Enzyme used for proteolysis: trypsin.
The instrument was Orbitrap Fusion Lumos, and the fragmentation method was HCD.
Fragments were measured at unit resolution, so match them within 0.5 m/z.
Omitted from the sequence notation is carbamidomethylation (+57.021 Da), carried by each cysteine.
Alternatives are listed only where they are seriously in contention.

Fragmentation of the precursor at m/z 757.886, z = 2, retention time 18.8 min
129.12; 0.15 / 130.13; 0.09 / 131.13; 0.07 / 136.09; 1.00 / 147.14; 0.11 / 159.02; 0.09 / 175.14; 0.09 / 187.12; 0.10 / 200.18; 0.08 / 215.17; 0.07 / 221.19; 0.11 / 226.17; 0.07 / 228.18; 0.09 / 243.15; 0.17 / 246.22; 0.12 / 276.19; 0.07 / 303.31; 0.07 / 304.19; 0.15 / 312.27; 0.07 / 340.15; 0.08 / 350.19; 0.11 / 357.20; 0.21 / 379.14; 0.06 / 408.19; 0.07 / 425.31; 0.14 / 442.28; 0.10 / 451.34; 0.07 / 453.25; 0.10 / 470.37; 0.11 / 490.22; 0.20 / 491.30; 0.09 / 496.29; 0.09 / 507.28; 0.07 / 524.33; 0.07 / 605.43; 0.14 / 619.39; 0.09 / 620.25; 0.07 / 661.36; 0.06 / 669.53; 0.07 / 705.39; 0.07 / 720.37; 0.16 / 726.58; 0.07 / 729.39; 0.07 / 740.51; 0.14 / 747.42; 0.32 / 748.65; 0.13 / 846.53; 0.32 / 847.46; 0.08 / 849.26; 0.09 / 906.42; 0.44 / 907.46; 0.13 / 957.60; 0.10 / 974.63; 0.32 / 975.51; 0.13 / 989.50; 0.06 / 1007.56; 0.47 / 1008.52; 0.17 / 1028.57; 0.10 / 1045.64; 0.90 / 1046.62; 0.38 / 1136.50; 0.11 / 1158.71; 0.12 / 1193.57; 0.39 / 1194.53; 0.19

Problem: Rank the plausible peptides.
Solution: GGQNIAQVQQSTGAR
ID confidence: 99%
Not ruled out: nothing close

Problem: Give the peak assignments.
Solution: y10 1045.64; b10-NH3 1007.56; y10 M+1 1046.62; y9 974.63; y7 747.42; y8 846.53; b4 357.20; b3 243.15; b10-NH3 M+1 1008.52; a8 740.51; y9 M+1 975.51; y2 246.22; y11 1158.71; b5 470.37; y10-NH3 1028.57; b5-NH3 453.25; a5 442.28; y9-NH3 957.60; y6 619.39; y1 175.14; y2-H2O 228.18; y5 491.30; b4-NH3 340.15; y8 M+1 847.46; b3-NH3 226.17; b7 669.53; a3 215.17; b6-NH3 524.33; y3 303.31; y7-H2O 729.39